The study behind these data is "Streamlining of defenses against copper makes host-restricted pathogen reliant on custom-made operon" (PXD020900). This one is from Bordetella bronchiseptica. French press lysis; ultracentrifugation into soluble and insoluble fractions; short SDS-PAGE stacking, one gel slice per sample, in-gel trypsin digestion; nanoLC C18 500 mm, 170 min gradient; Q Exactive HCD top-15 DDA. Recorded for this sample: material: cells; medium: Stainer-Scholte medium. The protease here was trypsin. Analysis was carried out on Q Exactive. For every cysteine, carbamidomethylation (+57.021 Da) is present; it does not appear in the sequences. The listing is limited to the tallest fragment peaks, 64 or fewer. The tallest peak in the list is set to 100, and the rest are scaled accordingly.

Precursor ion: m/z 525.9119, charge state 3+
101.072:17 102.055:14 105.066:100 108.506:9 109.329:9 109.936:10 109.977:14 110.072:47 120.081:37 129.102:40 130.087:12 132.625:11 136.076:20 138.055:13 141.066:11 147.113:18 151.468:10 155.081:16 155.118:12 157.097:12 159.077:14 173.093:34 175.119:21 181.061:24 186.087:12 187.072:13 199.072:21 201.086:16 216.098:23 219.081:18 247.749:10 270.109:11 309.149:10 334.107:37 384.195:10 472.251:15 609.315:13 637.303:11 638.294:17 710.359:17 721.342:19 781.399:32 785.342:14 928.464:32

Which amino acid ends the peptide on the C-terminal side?
Lysine, written K.

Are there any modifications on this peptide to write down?
Yes, the peptide has oxidation on M5.

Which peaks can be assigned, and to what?
110.07 imm. H; 129.10 y1-H2O; 334.11 internal-DAM[Oxidation]; 120.08 imm. F; 781.40 y7; 928.46 y8; 216.10 b2; 199.07 b2-NH3; 147.11 y1; 101.07 imm. Q; 710.36 y6; 472.25 y4; 609.32 y5; 130.09 y1-NH3

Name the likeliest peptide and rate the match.
SQDAM[Oxidation]VFATHSTHK, probability 99%